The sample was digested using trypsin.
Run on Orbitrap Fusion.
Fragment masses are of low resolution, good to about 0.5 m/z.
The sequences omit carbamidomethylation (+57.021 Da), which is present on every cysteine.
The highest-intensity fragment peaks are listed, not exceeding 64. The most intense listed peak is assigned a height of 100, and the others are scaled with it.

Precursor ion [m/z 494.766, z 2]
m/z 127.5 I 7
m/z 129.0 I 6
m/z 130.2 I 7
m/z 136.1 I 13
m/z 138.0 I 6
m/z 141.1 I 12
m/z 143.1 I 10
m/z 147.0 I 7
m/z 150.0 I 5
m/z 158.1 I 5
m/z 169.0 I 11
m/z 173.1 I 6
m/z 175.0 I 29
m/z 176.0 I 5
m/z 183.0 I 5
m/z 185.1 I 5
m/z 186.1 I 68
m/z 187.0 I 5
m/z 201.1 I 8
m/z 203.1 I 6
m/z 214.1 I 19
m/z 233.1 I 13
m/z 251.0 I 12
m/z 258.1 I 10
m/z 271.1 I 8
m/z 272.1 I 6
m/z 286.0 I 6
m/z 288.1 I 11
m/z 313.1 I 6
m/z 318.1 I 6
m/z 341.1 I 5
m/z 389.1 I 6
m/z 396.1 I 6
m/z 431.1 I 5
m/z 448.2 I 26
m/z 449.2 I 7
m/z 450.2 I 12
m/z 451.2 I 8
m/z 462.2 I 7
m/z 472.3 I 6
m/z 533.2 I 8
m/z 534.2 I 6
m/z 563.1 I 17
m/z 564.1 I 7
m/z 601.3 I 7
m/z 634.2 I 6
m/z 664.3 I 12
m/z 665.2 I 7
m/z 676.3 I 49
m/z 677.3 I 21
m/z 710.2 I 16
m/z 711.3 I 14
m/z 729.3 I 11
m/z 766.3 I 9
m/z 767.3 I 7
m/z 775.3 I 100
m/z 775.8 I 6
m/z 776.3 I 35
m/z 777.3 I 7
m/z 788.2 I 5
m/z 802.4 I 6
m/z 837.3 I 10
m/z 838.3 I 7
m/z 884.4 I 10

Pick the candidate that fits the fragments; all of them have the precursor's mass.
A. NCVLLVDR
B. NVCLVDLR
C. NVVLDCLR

It is C, NVVLDCLR.

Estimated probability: 0.99
Peak identities:
ion	m/z
y1-NH3	158.1
y1	175.0
a2	186.1
b2	214.1
y2-NH3	271.1
y2	288.1
b3	313.1
y3-NH3	431.1
y3	448.2
y3 13C	449.2
y4	563.1
y4 13C	564.1
y5	676.3
y5 13C	677.3
y6	775.3